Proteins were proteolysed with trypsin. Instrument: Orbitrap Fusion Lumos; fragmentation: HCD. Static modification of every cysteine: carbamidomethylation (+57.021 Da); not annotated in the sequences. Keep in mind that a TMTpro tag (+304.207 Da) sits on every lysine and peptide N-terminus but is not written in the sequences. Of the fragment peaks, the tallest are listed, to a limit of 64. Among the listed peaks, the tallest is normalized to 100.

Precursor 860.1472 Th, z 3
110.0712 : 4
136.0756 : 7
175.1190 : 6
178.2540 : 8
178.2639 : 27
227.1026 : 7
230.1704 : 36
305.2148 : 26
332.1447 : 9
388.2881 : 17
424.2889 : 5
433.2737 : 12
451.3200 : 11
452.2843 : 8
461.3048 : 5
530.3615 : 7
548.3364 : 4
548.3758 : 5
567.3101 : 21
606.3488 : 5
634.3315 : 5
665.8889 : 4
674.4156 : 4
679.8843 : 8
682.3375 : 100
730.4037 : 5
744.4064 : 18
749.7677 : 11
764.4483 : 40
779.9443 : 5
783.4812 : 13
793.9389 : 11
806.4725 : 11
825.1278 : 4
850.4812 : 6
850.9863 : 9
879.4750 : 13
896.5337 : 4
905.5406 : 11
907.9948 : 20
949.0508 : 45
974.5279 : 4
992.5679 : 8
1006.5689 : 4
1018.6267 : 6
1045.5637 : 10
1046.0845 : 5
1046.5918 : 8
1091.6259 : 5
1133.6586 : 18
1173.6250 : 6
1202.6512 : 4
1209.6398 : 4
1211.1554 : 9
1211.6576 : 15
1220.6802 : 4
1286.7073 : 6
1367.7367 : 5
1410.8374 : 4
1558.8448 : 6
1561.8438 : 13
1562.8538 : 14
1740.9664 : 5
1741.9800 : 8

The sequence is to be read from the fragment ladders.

The 3+ precursor ion, m/z 860.1472, has neutral mass 2577.420 Da.

The y ladder begins at 19.018 (water plus a proton) and is read from the C-terminus:
y? 332.1447: +313.1269 = a gap of unknown composition
y? 764.4483: +432.3036 = K(+304.21)
y? 879.4750: +115.0267 = D
y? 992.5679: +113.0929 = L/I
y? 1091.6259: +99.0580 = V
y? 1220.6802: +129.0543 = E
y? 1367.7367: +147.0565 = F
Going from the last y ion to the whole peptide (MH+): 1210.69 = a gap of unknown composition

b ions in order from the N-terminus, measured from a proton (1.007):
b1 452.2843: +451.2770 = F with the terminal +304.21
b2 567.3101: +115.0258 = D
b3 682.3375: +115.0274 = D

Joining the ladders at b 682.3375 and y 1367.7367: 529.36 = possibly K(+304.21) + P (order not shown)

Partial sequence: FDD(529.36 Da)FEVLDK(313.1269 Da). L stands for leucine or isoleucine, which have the same mass.

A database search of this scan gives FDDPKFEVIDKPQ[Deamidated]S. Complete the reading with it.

529.36 = PK[TMTpro] (calculated 529.355)
313.1269 = PQ[Deamidated]S (calculated 313.127)
Whole peptide: calculated 2577.415 Da, measured 2577.420.

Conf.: 95%
Fragment assignments:
* 227.1026 = int PQ[Deamidated]
* 305.2148 = intact tag
* 332.1447 = y3
* 424.2889 = a1
* 452.2843 = b1
* 530.3615 = int PK
* 548.3364 = int DK
* 567.3101 = b2
* 606.3488 = b5 2+
* 679.8843 = b6 2+
* 682.3375 = b3
* 744.4064 = b7 2+
* 764.4483 = y4
* 793.9389 = b8 2+
* 806.4725 = int PKFE
* 850.4812 = b9 2+
* 850.9863 = b9 2+ 13C
* 879.4750 = y5
* 905.5406 = int PKFEV
* 907.9948 = b10 2+
* 949.0508 = y11 2+
* 992.5679 = y6
* 1006.5689 = y12 2+
* 1018.6267 = int PKFEVI
* 1091.6259 = y7
* 1202.6512 = y8-H2O
* 1220.6802 = y8
* 1367.7367 = y9